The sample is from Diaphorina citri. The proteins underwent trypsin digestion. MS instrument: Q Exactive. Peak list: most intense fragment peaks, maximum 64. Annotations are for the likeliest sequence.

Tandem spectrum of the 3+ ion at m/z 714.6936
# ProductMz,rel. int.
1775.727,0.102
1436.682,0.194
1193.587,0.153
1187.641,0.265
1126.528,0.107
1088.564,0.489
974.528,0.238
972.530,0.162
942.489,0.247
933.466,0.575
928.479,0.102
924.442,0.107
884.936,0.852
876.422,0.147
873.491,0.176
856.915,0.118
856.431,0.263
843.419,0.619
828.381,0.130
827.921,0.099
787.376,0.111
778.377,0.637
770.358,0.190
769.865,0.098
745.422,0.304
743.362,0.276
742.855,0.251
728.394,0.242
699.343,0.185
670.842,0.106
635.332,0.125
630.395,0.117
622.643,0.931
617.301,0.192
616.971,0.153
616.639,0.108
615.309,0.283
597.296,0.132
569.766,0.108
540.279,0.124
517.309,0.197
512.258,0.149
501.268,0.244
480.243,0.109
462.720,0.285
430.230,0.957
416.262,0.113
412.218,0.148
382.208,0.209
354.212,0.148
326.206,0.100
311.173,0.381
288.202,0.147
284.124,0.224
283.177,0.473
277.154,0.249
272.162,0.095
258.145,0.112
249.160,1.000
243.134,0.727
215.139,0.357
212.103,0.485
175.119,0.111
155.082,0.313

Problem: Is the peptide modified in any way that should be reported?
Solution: No modifications to list.

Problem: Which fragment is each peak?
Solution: 430.230 [y(4)]; 501.268 [y(5) +A]; 615.309 [y(6) +N]; 728.394 [y(7) +I]; 843.419 [y(8) +D]; 942.489 [y(9) +V]; 540.279 [y(10)++ +H]; 1193.587 [y(11) +N]; 597.296 [y(11)++]; 670.842 [y(12)++ +F]; 699.343 [y(13)++ +G]; 742.855 [y(14)++ +S]; 778.377 [y(15)++ +A]; 827.921 [y(16)++ +V]; 856.431 [y(17)++ +G]; 884.936 [y(18)++ +G]; 933.466 [y(19)++ +P]; 622.643 [y(19)+++]; 277.154 [b(2) +YL]; 856.915 [b(17)++]; 258.145 [y(2)-H2O]; 412.218 [y(4)-H2O]; 769.865 [y(15)-NH3++]; 876.422 [y(18)-NH3++]; 924.442 [y(19)-H2O++]; 249.160 [a(2)]; 155.082 [int PG]; 212.103 [int PGG]; 284.124 [int PGE]; 311.173 [int PGGV]; 382.208 [int PGGVA]; 743.362 [y(14)++ iso1]

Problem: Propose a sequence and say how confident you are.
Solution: YLPGGVASGFNHVDINAPGEK
Chance of being right: 99%
Probable second peptide in the scan: IEVNTQDLTQLR, 2+, precursor 715.39. Ions: 175.119 [y(1)]; 243.134 [b(2)]; 288.202 [y(2)]; 416.262 [y(3)]; 517.309 [y(4)]; 630.395 [y(5)]; 745.422 [y(6)]; 974.528 [y(8)]; 1088.564 [y(9)]; 1187.641 [y(10)]